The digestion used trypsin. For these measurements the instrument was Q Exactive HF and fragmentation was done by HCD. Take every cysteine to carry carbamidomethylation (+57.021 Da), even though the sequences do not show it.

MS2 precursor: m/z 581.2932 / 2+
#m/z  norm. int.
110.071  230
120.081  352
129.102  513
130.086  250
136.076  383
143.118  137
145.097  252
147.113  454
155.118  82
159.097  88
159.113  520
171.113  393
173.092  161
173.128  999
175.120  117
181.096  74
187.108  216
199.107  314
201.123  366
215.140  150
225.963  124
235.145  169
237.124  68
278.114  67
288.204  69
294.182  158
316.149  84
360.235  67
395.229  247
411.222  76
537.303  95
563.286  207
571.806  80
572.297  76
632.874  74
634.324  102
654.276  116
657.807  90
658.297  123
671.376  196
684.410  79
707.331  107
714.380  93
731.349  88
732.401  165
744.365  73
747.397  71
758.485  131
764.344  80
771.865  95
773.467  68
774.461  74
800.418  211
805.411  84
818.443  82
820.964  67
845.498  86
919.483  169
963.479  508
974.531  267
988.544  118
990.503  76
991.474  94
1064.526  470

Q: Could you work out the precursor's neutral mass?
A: First m/z − 1.00728, then × 2: 1160.572 Da.

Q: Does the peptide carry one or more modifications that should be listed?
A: No modification to report.

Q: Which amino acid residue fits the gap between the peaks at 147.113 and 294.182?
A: A difference of 147.069 is observed; it matches phenylalanine (F), residue mass 147.068.

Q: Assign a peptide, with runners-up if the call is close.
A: PTYEYITFK (prob. 99%)

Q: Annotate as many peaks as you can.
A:
- 147.113: y1+
- 294.182: y2+
- 395.229: y3+
- 671.376: y5+
- 800.418: y6+
- 963.479: y7+
- 1064.526: y8+
- 199.107: b2+
- 654.276: b5+
- 129.102: y1-H2O+
- 130.086: y1-NH3+
- 181.096: b2-H2O+
- 171.113: a2+
- 120.081: immonium F
- 136.076: immonium Y

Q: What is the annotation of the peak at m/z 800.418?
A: The peak at m/z 800.418 comes from y6+, that is, the last 6 residues (EYITFK), charge 1+.

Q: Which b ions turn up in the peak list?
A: b2 and b5.

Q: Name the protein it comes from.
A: V-type proton ATPase subunit a (F2P81_007618, A0A6A4SZX2), residues 702 to 710; the same sequence is also encoded elsewhere (other genes: 2).

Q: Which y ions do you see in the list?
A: y1, y2, y3, y5, y6, y7 and y8.